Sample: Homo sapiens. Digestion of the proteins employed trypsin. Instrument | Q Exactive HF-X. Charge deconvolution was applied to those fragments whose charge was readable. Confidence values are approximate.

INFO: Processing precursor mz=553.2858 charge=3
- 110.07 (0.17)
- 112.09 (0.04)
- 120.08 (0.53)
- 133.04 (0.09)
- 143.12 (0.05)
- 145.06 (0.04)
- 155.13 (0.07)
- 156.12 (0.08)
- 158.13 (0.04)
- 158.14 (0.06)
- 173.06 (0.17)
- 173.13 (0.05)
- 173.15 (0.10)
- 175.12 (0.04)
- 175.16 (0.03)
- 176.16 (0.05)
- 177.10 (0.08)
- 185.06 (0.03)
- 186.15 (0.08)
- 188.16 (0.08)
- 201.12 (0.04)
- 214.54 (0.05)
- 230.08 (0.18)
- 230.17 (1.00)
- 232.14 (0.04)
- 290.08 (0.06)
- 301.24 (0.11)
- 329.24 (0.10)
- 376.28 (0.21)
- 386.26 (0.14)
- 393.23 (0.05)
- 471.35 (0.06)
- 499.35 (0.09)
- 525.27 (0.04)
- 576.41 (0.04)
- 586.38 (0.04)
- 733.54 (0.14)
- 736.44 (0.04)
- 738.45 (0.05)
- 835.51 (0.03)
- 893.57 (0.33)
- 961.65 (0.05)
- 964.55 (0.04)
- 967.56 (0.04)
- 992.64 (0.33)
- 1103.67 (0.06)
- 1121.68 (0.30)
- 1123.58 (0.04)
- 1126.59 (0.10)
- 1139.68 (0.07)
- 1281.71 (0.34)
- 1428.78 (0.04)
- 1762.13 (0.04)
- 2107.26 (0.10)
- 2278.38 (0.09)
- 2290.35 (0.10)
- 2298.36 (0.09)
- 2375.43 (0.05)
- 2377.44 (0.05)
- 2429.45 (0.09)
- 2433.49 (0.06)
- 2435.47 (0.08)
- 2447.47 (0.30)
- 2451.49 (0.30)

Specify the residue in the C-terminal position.
Residue: lysine (K).

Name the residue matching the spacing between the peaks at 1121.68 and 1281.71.
For a gap of 160.03, the match is cysteine (C) with carbamidomethylation, with residue mass 160.03.

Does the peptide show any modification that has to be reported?
Affirmative: carbamidomethylation on C5, carbamidomethylation on C8, a TMT 6/10/11-plex tag on K9 and a TMT 6/10/11-plex tag on K10.

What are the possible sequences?
  DGGFC(+57.02)EVC(+57.02)K(+229.16)K(+229.16), confident, 99%

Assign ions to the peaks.
120.08 imm(F)
133.04 imm(C(cam))
145.06 a2
173.06 b2
230.08 b3
230.17 whole tag
376.28 y1
733.54 y2
893.57 y3
992.64 y4
1103.67 y5-18
1121.68 y5
1281.71 y6
1428.78 y7

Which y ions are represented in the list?
y1, y2, y3, y4, y5, y6 and y7.

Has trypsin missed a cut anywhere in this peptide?
Number missed: 1, directly after K9.

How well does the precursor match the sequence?
The calculated m/z is 553.2863, so the error is -0.8 ppm.

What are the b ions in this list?
b2 and b3.